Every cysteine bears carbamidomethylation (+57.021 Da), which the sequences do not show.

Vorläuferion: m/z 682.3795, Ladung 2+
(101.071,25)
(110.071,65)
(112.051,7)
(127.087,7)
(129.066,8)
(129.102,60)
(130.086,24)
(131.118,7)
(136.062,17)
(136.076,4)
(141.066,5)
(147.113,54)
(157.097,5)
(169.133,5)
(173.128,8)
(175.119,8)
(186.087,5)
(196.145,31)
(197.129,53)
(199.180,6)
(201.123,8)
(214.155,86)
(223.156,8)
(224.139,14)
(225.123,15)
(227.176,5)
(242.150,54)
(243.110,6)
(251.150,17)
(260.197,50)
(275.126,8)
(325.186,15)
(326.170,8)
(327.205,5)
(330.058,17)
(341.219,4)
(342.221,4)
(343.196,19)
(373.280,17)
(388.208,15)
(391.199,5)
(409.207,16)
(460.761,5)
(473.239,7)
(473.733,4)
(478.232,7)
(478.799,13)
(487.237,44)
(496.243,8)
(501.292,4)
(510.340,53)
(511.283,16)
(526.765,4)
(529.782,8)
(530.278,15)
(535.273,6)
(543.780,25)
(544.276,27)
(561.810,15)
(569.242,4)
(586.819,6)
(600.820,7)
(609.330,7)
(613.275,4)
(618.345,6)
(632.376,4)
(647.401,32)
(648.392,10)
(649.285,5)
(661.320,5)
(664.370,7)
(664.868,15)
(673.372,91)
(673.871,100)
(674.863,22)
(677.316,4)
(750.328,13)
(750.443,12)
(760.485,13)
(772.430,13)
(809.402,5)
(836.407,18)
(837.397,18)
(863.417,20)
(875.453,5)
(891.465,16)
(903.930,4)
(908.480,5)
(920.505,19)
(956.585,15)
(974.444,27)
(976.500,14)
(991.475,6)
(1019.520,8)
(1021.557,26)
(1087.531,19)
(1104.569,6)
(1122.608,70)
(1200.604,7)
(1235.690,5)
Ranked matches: {"QLTTCIHHIIK": "firm, 99%"}
Chemical formula: C60H102N18O16S
Monoisotopic mass: 1362.7442 Da
Intensity explained: 71%
Bonds covered: 10 of 10
Protein's organism: Homo sapiens
Neutral mass: 1362.744 Da
Marked peaks: a1 (101.071); Imm-H (110.071); y1-H2O (129.102); y1-NH3 (130.086); y1 (147.113); int. II-CO (199.180); a2 (214.155); int. IH-CO (223.156); b2-H2O (224.139); b2-NH3 (225.123); int. II (227.176); b2 (242.150); int. IH (251.150); y2 (260.197); int. HH (275.126); b3-H2O (325.186); b3-NH3 (326.170); b3 (343.196); y3 (373.280); int. IHH (388.208); y7++ (460.761); b8-H2O++ (487.237); b8++ (496.243); int. IHHI (501.292); y4 (510.340); y8++ (511.283); b9-H2O++ (543.780); b9-NH3++ (544.276); y9++ (561.810); b10-NH3++ (600.820); b10++ (609.330); y10++ (618.345); y5 (647.401); precursor-H2O++ (673.372); precursor-NH3++ (673.871); y6 (760.485); b7-H2O (836.407); b7-NH3 (837.397); y7 (920.505); b8-NH3 (974.444); b8 (991.475); y8 (1021.557); b9-NH3 (1087.531); b9 (1104.569); y9 (1122.608); b10-NH3 (1200.604); y10 (1235.690)

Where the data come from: Sample organism: Homo sapiens. Conditions of this sample: run type: fraction series; strain: Hep3B; material: cells; health: hepatocellular carcinoma; method: Q Exactive, data-dependent LC-MS/MS; fraction: fraction 11. The method of fragmentation was HCD.